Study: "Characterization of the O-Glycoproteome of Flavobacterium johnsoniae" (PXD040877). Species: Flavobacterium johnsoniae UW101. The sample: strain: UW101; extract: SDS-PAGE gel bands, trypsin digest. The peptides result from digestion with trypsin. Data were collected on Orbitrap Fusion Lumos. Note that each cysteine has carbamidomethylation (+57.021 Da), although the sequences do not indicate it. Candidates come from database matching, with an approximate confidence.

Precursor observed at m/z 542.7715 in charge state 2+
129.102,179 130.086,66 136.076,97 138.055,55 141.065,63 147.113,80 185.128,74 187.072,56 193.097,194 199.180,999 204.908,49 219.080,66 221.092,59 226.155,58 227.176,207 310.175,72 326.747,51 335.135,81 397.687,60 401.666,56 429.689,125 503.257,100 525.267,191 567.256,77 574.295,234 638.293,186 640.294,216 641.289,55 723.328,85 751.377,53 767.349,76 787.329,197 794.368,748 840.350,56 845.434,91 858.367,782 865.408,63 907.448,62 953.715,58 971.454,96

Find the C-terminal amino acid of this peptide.
K = lysine.

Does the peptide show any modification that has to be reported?
Yes, namely oxidation on M4.

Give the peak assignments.
y1-H2O	129.102
y1-NH3	130.086
Y immonium	136.076
y1	147.113
int. IA	185.128
a2	199.180
int. AM(ox)	219.080
b2	227.176
y2	310.175
y8-CH4SO 2+	397.687
y8 2+	429.689
y5	525.267
y6	640.294
y7-CH4SO	723.328
y7	787.329
y8-CH4SO	794.368
y8-H2O	840.350
y8	858.367
y9-CH4SO	907.448
y9	971.454

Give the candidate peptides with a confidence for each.
LIAM(ox)DGGTYK - almost certain, 99%
Likely also present: GYNIASTGM(ox)R, charge 2, m/z 543.26; its peaks: b2 221.092, b3 335.135, y5 567.256, y6 638.293, y7 751.377